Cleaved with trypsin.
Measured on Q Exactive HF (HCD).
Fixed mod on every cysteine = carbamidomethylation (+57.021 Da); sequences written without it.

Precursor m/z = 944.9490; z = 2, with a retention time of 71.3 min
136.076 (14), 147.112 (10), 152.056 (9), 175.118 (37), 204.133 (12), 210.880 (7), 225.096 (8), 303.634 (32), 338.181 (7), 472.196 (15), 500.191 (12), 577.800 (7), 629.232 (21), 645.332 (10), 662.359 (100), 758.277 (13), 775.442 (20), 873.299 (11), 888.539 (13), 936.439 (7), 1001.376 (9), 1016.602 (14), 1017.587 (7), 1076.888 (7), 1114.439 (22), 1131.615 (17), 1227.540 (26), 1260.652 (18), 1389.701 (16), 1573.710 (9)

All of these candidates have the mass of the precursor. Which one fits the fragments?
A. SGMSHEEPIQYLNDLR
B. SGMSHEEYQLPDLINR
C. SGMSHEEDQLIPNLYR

The answer is C, SGMSHEEDQLIPNLYR.

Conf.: confident, 99%
Peak identities:
Imm-Y: 136.076
y(1): 175.118
int. SH: 225.096
y(2): 338.181
a(5): 472.196
b(5): 500.191
b(6): 629.232
y(5)-NH3: 645.332
y(5): 662.359
b(7): 758.277
y(6): 775.442
b(8): 873.299
y(7): 888.539
precursor-NH3²⁺: 936.439
b(10): 1114.439
y(9): 1131.615
b(11): 1227.540
y(10): 1260.652
y(11): 1389.701